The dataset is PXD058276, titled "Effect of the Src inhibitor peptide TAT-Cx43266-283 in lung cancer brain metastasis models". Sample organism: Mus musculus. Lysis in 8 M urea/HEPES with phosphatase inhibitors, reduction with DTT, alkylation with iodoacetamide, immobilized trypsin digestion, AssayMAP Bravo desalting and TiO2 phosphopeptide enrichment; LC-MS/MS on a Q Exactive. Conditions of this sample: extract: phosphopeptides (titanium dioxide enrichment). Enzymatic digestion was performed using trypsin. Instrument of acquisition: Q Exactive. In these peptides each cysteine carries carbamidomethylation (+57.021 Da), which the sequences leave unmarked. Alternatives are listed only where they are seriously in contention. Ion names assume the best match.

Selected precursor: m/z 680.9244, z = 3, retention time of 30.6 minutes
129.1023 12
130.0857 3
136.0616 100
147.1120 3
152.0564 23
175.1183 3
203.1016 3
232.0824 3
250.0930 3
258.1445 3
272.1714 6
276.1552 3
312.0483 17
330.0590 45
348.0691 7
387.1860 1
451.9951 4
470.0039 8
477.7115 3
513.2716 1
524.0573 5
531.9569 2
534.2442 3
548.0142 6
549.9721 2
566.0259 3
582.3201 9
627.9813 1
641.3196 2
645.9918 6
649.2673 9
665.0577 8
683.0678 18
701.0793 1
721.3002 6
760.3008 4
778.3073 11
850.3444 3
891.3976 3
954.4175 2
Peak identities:
* 147.1120 = y(1)
* 276.1552 = y(2)
* 203.1016 = y(3)^2
* 534.2442 = y(4)
* 649.2673 = y(5)
* 778.3073 = y(6)
* 891.3976 = y(7)
* 129.1023 = b(2)^2
* 130.0857 = y(1)-17
* 258.1445 = y(2)-18
* 387.1860 = y(3)-18
* 760.3008 = y(6)-18
* 641.3196 = b(6)-98
* 721.3002 = b(6)-18
* 850.3444 = b(7)-18
Candidate: KKAS[+79.9663]EDES[+79.9663]DLEDEEEK, secure, 99%
PTMs: phosphorylation on S4 and phosphorylation on S8
Formula: C75H123N19O43P2
Theoretical neutral mass: 2039.7497 Da
Matched intensity: 19%
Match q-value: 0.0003
Order not shown by the fragments: A3-D9